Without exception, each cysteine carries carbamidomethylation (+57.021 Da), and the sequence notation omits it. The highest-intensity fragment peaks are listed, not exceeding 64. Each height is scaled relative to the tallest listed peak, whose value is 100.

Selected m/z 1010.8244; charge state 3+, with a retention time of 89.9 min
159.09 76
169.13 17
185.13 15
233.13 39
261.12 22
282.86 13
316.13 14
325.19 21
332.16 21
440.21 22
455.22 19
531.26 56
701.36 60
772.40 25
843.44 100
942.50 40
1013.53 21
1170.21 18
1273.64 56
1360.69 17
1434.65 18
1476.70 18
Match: ALATACGADSVVDPVQDSPYAVAAGLGQGNR [0.90]
Elemental formula: C127H204N38O46S
Intensity explained: 73%
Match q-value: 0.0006
Observed mass: 3029.451 Da
What each peak is:
159.09 76 ?
169.13 17 ?
185.13 15 b2
233.13 39 int(PY-CO)
261.12 22 int(PY)
282.86 13 ?
316.13 14 ?
325.19 21 int(PVQ)
332.16 21 int(PYA)
440.21 22 int(DPVQ)
455.22 19 ?
531.26 56 y5
701.36 60 y7
772.40 25 y8
843.44 100 y9
942.50 40 y10
1013.53 21 y11
1170.21 18 ?
1273.64 56 y13
1360.69 17 y14
1434.65 18 ?
1476.70 18 ?

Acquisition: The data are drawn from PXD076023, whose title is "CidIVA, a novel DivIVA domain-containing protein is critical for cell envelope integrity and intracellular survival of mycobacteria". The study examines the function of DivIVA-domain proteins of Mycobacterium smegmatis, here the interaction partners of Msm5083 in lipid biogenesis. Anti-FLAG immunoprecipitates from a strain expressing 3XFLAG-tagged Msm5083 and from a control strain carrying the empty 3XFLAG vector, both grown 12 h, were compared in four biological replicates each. Conditions of this sample: organism: Mycobacterium smegmatis; material: cell lysate immunoprecipitate; treatment: anti-FLAG pull-down; time: 12 h growth. Proteins were cut into peptides with trypsin. MS2 spectra: HCD, acquired on orbitrap.